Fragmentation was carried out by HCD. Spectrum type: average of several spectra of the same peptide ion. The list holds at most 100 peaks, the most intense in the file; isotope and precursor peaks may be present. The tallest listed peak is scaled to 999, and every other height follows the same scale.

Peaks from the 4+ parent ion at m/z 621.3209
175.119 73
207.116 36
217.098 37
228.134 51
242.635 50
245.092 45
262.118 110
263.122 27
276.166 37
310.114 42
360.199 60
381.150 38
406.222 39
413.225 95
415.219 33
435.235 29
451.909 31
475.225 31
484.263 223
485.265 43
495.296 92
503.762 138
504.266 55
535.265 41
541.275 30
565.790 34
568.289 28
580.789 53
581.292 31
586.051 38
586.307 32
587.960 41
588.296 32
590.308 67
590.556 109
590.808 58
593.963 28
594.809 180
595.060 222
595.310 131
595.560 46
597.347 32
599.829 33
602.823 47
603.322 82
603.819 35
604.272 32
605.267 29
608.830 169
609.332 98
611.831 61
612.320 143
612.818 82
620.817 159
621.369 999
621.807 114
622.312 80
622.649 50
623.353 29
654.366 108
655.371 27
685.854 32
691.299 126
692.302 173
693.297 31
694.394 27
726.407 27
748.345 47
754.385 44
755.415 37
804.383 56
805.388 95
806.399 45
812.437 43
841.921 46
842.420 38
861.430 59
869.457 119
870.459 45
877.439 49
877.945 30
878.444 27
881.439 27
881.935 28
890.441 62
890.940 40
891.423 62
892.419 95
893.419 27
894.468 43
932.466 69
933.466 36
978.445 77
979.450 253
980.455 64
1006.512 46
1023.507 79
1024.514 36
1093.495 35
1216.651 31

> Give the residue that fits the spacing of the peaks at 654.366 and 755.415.
The difference is 101.049, which corresponds to threonine (T), residue mass 101.048.

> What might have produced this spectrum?
  VQM[Oxidation]LAQA[Trimethyl]AEEHPLHGGTGIAHTR [99%]

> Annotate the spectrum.
484.263 (y4+); 608.830 (y12++); 503.762 (y10++); 869.457 (y9+); 654.366 (y6+); 609.332 (y12++ isotope); 413.225 (y3+); 495.296 (b5-CH4SO+); 175.119 (y1+); 504.266 (y10++ isotope); 228.134 (b2+); 242.635 (y4++); 841.921 (y16++); 1006.512 (y10+); 870.459 (y9+ isotope); 812.437 (y8+); 485.265 (int. HPLH); 406.222 (y12+++); 842.420 (y16++ isotope); 755.415 (y7+); 276.166 (y2+); 207.116 (y3++); 599.829 (y12-H2O++); 597.347 (y5+); 451.909 (y13+++); 1216.651 (y12+); 541.275 (b5-H2O+); 623.353 (b6-CH4SO+); 435.235 (y9++); 655.371 (y6+ isotope)

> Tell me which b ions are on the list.
b2.

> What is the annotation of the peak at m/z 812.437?
m/z 812.437 is y8+: the last 8 residues (GTGIAHTR), charge 1+.

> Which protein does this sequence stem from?
Glutamine--fructose-6-phosphate aminotransferase [isomerizing] (glmS, P17169), residues 52 to 74.

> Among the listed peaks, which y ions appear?
y1, y2, y3, y4, y5, y6, y7, y8, y9, y10, y12, y13 and y16.